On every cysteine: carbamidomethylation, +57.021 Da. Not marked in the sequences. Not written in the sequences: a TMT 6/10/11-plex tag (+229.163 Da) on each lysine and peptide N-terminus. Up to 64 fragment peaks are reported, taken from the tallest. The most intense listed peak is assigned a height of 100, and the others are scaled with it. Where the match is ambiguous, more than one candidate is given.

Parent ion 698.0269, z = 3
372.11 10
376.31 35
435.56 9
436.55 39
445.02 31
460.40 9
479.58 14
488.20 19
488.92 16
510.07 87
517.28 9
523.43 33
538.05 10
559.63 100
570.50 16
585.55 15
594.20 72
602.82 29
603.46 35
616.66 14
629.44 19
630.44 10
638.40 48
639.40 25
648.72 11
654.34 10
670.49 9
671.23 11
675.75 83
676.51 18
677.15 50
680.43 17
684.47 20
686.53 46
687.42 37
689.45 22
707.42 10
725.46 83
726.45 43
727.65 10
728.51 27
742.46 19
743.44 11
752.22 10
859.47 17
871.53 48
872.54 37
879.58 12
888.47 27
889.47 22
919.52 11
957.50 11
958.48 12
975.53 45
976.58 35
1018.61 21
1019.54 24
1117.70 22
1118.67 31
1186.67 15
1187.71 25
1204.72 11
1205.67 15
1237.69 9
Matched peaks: 376.31 is y1 +K, 523.43 is y2 +M(+15.99), 638.40 is y3 +D, 725.46 is y4 +S, 888.47 is y5 +Y, 445.02 is y5(2+), 975.53 is y6 +S, 538.05 is y7(2+) +V, 629.44 is b4, 742.46 is b5 +I, 871.53 is b6 +E, 1018.61 is b7 +F, 510.07 is b7(2+), 1117.70 is b8 +V, 559.63 is b8(2+), 1204.72 is b9 +S, 684.47 is b10(2+) +Y, 707.42 is y4-H2O, 957.50 is y6-H2O, 958.48 is y6-NH3, 1186.67 is b9-H2O, 675.75 is y9(2+) or b10-H2O(2+), 630.44 is b4 M+1, 639.40 is y3 M+1, 726.45 is y4 M+1, 743.44 is b5 M+1, 976.58 is y6 M+1
Hits: {"NEGVIEFVSYSDM(+15.99)K": "very strong"}
Modifications: oxidation on M13 | Elemental formula: C87[13C]8H148N18[15N]2O30S | Calculated mass: 2091.0600 Da | Mass error: -0.5 ppm | Intensity explained: 54% | Backbone bonds with an ion: 10 of 13 | Protein match: Serine/arginine-rich splicing factor 4 (SRSF4, Q08170) | Species: Homo sapiens | Precursor neutral mass: 2091.059 Da | Order not shown by the fragments: N1-V4

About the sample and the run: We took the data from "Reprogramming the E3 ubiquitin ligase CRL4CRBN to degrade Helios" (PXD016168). This one is from Homo sapiens. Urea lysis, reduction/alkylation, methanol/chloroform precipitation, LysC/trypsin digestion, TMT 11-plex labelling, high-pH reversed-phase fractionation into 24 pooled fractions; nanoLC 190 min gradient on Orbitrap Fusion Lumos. Sample conditions: run type: fraction series; strain: Jurkat; material: cells; health: T-cell acute lymphoblastic leukemia cell line; time: 4 hours; tmt channels: vehicle (DMSO) x3, ALV1 1 µM, ALV2 1 µM; fraction: 23. Enzyme used for proteolysis: trypsin. Tandem mass spectra were obtained on Orbitrap Fusion Lumos by means of CID fragmentation. Expect fragment mass errors of up to 0.5 m/z.